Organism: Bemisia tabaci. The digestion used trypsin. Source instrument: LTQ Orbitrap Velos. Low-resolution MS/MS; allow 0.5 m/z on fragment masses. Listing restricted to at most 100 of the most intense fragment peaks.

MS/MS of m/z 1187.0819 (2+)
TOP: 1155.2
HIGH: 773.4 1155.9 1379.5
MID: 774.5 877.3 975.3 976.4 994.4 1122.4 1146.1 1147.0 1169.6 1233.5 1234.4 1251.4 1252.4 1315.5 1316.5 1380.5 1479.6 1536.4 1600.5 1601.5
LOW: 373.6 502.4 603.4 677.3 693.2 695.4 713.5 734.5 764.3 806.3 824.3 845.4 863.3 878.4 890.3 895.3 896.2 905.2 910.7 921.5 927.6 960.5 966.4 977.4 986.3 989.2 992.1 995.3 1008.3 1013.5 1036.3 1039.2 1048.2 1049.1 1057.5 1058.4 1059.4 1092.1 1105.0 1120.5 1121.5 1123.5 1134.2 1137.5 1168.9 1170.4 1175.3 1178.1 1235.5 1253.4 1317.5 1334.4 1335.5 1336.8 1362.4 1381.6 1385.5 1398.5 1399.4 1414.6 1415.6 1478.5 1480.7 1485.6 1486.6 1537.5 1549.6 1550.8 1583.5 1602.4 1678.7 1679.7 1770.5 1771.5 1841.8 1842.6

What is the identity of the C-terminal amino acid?
The residue is lysine (K).

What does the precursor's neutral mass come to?
The neutral mass is 2372.149 Da, from (m/z − 1.00728) × 2.

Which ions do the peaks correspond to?
| m/z | ion |
|---|---|
| 773.4 | y(7) |
| 975.3 | y(9) |
| 1379.5 | y(12) |
| 1478.5 | y(13) |
| 1549.6 | y(14) |
| 1678.7 | y(15) |
| 921.5 | y(16)²⁺ |
| 895.3 | b(8) |
| 994.4 | b(9) |
| 1398.5 | b(12) |
| 1485.6 | b(13) |
| 1600.5 | b(14) |
| 1770.5 | b(16) |
| 976.4 | b(9)-H2O |
| 1251.4 | y(11) or b(11) |
| 1178.1 | p-H2O²⁺ |
| 774.5 | y(7) 13C |
| 896.2 | b(8) 13C |
| 977.4 | b(9)-H2O 13C |
| 995.3 | b(9) 13C |
| 1399.4 | b(12) 13C |
| 1486.6 | b(13) 13C |
| 1550.8 | y(14) 13C |
| 1601.5 | b(14) 13C |
| 1679.7 | y(15) 13C |
| 1771.5 | b(16) 13C |

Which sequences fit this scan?
MGLTEYEAVKEM(+15.99)SDGITELIK
Est. probability: 99%

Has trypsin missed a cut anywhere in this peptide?
1 missed: after K10.

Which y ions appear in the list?
y7, y9, y12, y13, y14, y15 and y16.

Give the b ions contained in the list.
b8, b9, b12, b13, b14 and b16.

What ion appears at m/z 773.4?
At m/z 773.4 the ion is y(7), which denotes the last 7 residues (GITELIK), charge 1+.